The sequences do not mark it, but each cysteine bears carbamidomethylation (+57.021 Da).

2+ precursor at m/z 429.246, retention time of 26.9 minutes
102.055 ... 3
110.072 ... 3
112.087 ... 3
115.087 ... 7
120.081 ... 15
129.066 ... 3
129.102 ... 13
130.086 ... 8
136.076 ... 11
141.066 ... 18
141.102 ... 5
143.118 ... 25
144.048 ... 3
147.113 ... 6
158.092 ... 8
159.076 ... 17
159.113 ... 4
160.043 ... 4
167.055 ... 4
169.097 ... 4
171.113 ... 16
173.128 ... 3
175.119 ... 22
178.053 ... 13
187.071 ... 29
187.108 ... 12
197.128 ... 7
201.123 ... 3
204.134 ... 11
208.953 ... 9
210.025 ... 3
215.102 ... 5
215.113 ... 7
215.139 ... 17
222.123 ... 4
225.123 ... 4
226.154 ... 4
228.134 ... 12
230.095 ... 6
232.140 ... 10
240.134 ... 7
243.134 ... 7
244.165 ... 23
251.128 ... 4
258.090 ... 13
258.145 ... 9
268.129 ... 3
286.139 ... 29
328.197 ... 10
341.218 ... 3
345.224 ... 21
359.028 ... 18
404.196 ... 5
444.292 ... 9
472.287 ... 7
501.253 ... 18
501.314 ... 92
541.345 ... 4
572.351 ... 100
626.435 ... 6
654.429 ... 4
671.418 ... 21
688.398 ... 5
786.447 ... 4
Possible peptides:
1. ADVAGVIGR | high, 99%
Modifications: none
Chemical formula: C36H64N12O12
Theoretical neutral mass: 856.4767 Da
Intensity explained: 60%
Bonds covered: 8 of 8
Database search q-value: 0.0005
From protein: UPAR/Ly6 domain-containing protein (BOX15_Mlig028996g3, A0A267FPX0)
Position in protein: 74-82
Residues whose order the peaks leave open: none
Marked peaks: y6+ at 572.351; y5+ at 501.314; b3+ at 286.139; b2+ at 187.071; internal VA-CO at 143.118; y1+ at 175.119; y7+ at 671.418; y3+ at 345.224; a2+ at 159.076; internal VA at 171.113; internal DV-CO at 187.108; internal VAG at 228.134; y3-NH3+ at 328.197; y2+ at 232.140; y4+ at 444.292; a3+ at 258.145; y1-NH3+ at 158.092; y2-NH3+ at 215.113; internal DV at 215.102; y8+ at 786.447; b3-H2O+ at 268.129; internal AGVI at 341.218; Imm-R-NH3 at 112.087; internal AG at 129.066

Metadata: The sample derives from Macrostomum lignano. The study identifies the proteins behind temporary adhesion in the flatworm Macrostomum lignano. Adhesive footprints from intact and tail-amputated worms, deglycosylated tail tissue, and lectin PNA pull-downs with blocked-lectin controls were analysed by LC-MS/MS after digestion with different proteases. Proteins were proteolysed with trypsin. The mass spectrometer used was Q Exactive, with HCD as the fragmentation method.